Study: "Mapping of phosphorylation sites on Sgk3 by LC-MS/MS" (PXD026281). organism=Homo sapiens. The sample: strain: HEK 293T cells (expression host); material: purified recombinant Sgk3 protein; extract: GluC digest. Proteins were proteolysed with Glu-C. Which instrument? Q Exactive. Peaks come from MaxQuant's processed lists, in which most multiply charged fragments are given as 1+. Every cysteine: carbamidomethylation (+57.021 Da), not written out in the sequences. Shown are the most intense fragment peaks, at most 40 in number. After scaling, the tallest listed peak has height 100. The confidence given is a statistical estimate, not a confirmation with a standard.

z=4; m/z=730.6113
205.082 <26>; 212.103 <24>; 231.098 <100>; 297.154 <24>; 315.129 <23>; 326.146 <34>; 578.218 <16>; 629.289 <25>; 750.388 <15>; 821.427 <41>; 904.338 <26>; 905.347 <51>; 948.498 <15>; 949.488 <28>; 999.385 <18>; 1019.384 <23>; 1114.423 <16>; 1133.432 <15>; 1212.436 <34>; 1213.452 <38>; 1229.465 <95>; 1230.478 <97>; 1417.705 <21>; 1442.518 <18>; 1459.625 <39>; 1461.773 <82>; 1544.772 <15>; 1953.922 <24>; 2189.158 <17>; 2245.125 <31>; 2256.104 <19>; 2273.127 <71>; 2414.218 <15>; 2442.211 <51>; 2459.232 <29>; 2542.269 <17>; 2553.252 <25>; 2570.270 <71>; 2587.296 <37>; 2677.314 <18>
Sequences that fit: {"QNVTRPAAQPSFHQAQKTHYPAQQGE": 0.60}
Observed mass: 2918.416 Da
Fragment assignments:
205.082 <26> "y2"; 212.103 <24> "?"; 231.098 <100> "?"; 297.154 <24> "AQP internal"; 315.129 <23> "y3-H2O"; 326.146 <34> "?"; 578.218 <16> "?"; 629.289 <25> "y6"; 750.388 <15> "b7-NH3"; 821.427 <41> "b8-NH3"; 904.338 <26> "?"; 905.347 <51> "?"; 948.498 <15> "b9-H2O"; 949.488 <28> "b9-NH3"; 999.385 <18> "?"; 1019.384 <23> "?"; 1114.423 <16> "?"; 1133.432 <15> "?"; 1212.436 <34> "?"; 1213.452 <38> "?"; 1229.465 <95> "?"; 1230.478 <97> "?"; 1417.705 <21> "b13-NH3"; 1442.518 <18> "?"; 1459.625 <39> "?"; 1461.773 <82> "?"; 1544.772 <15> "b14-H2O"; 1953.922 <24> "y17"; 2189.158 <17> "?"; 2245.125 <31> "?"; 2256.104 <19> "?"; 2273.127 <71> "b20-H2O"; 2414.218 <15> "?"; 2442.211 <51> "b22-NH3"; 2459.232 <29> "b22"; 2542.269 <17> "?"; 2553.252 <25> "?"; 2570.270 <71> "b23-NH3"; 2587.296 <37> "b23"; 2677.314 <18> "y24"